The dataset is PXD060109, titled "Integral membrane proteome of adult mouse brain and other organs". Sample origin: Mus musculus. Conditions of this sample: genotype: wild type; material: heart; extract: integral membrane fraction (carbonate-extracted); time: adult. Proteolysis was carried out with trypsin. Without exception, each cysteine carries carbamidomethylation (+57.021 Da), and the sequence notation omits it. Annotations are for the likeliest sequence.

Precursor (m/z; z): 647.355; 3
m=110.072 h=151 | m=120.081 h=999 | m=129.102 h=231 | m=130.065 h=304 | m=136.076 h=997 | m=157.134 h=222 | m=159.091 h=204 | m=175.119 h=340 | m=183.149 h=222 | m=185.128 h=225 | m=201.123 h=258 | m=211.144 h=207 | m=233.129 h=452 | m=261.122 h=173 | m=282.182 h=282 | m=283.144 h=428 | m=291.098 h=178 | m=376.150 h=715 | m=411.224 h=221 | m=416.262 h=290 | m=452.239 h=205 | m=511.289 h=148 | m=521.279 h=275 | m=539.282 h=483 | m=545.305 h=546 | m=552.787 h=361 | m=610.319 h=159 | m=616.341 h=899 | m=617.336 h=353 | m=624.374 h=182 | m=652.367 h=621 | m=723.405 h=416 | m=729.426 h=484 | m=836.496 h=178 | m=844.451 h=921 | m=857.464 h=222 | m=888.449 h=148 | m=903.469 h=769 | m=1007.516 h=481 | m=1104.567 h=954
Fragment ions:
175.119 → y1 +R
416.262 → y3 +LQ
545.305 → y4 +E
616.341 → y5 +A
729.426 → y6 +L
844.451 → y7 +N[Deamidated]
1007.516 → y8 +Y
1104.567 → y9 +P
552.787 → y9++
185.128 → b2 +IA
282.182 → b3 +P
652.367 → b7
723.405 → b8 +A
157.134 → a2
624.374 → a7
183.149 → int. PL-CO
211.144 → int. PL
233.129 → int. PY-CO
261.122 → int. PY
376.150 → int. PYN[Deamidated]
411.224 → int. PLAE
539.282 → int. PLAEGA
136.076 → imm. Y
Peptide candidates:
1) IAPLAEGALPYN[Deamidated]LAELQR (high)
Share of listed intensity explained: 67% | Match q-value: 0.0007 | Neutral mass: 1939.043 Da | Stretches of unproven order: I1-A2, L4-G7, L16-Q17